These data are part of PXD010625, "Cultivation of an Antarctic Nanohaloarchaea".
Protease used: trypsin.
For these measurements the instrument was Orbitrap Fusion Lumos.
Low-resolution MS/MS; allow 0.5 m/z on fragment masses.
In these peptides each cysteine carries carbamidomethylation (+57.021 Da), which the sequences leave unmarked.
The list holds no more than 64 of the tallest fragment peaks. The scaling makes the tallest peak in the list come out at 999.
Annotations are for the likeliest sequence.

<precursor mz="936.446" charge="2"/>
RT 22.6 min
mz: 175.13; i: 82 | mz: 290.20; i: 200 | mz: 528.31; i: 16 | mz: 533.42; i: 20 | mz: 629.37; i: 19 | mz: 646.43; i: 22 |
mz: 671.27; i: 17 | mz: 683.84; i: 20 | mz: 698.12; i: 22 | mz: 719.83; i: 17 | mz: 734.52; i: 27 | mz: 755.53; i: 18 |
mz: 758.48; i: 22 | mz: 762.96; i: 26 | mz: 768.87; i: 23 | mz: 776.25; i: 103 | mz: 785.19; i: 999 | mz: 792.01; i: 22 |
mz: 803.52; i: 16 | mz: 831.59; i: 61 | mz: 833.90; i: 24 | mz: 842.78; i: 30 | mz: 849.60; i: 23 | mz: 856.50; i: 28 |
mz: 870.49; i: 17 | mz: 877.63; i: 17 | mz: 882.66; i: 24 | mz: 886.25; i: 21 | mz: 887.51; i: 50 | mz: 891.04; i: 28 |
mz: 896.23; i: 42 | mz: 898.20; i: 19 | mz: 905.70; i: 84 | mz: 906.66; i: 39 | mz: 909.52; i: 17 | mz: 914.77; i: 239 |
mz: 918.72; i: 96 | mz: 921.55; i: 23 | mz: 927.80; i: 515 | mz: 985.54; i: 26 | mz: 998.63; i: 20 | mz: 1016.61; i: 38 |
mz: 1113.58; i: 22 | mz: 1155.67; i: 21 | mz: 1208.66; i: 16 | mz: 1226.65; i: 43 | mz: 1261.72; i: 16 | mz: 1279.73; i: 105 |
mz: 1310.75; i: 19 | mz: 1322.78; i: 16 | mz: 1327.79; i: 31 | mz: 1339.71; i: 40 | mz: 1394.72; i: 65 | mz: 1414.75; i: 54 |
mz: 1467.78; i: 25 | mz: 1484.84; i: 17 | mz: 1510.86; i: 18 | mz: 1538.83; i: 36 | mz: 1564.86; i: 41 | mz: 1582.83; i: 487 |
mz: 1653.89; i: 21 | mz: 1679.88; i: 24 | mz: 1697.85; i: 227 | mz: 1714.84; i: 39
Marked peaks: 175.13: y1 +R | 290.20: y2 +D | 533.42: y4 +QD | 646.43: y5 +I | 887.51: y7 +QL | 1016.61: y8 +E | 785.19: y13++ | 528.31: b5 | 856.50: b8 +TAR | 985.54: b9 +E | 1113.58: b10 +Q | 1339.71: b12 +LI | 1467.78: b13 +Q | 734.52: b13++ | 1582.83: b14 +D | 792.01: b14++ | 1697.85: b15 +D | 849.60: b15++ | 870.49: y7-NH3 | 1155.67: y9-NH3 | 1327.79: y11-NH3 | 1414.75: y12-NH3 | 776.25: y13-H2O++ | 1208.66: b11-H2O | 1564.86: b14-H2O | 1679.88: b15-H2O | 927.80: parent-H2O++
Top candidate: TSDHSTAREQLIQDDR (secure)
Mods: none
Calculated monoisotopic mass: 1870.8769 Da
Cleavages seen: 10 of 15
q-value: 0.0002
Measured neutral mass: 1870.877 Da